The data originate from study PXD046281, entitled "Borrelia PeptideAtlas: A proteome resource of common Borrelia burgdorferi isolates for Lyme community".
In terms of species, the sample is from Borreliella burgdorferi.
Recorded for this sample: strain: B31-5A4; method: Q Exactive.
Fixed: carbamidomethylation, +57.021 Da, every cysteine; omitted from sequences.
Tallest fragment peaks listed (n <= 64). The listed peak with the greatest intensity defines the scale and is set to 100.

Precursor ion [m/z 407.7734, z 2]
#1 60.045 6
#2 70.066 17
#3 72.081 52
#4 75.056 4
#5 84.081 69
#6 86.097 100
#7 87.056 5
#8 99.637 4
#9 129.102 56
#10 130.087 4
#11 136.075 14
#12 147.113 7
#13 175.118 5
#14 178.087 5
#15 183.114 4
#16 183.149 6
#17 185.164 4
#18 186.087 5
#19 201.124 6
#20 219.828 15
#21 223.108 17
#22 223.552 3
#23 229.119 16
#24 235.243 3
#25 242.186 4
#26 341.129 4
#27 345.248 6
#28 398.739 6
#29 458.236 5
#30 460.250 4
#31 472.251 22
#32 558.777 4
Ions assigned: -
Sequence: no confident match
Precursor neutral mass: 813.532 Da